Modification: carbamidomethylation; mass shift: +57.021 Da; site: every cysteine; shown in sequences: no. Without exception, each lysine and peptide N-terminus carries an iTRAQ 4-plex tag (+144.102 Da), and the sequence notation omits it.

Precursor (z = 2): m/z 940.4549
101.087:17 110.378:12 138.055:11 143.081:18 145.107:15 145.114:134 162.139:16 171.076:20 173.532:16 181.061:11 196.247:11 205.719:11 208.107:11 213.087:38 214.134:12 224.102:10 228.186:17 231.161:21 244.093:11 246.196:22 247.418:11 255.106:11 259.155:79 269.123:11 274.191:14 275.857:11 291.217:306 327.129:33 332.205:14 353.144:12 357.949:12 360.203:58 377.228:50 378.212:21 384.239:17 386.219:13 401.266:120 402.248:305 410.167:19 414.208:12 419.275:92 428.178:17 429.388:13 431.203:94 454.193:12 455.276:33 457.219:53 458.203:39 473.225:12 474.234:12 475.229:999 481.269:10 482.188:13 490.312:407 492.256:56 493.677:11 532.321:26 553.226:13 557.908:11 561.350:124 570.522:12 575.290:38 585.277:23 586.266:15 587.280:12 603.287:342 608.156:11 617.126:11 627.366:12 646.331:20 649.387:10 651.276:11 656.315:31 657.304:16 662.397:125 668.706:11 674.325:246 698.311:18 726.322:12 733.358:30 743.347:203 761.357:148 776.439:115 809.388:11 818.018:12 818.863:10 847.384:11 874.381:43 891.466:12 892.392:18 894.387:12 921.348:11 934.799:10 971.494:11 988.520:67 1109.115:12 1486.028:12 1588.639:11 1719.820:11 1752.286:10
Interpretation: NTDQASMPDNTAAQK (confidence 99%)
Elemental formula: C70[13C]6H126N22[15N]2O29S
Cleavages seen: 14 of 14
Order taken from the database: none
Labelled peaks: 143.081 int. AA; 213.087 int. PD; 231.161 a1; 244.093 int. DQ; 259.155 b1; 274.191 y1-NH3; 291.217 y1; 327.129 int. PDN; 332.205 a2; 360.203 b2; 401.266 y2-H2O; 402.248 y2-NH3; 419.275 y2; 428.178 int. PDNT; 457.219 b3-H2O; 458.203 b3-NH3; 475.229 b3; 490.312 y3; 561.350 y4; 575.290 a4; 585.277 b4-H2O; 586.266 b4-NH3; 603.287 b4; 646.331 a5; 656.315 b5-H2O; 657.304 b5-NH3; 662.397 y5; 674.325 b5; 733.358 a6; 743.347 b6-H2O; 761.357 b6; 776.439 y6; 874.381 b7-H2O; 891.466 y7; 892.392 b7; 971.494 y8-NH3; 988.520 y8

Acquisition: In terms of species, the sample is from Homo sapiens. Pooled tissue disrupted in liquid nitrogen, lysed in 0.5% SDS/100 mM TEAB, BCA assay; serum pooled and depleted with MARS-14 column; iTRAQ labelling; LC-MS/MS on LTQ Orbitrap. Recorded for this sample: material: brain vessel tissue; groups in itraq mix: control and three intracranial aneurysm subgroups (pooled). Protease for the digest: trypsin. Instrument: LTQ Orbitrap (fragmentation by HCD).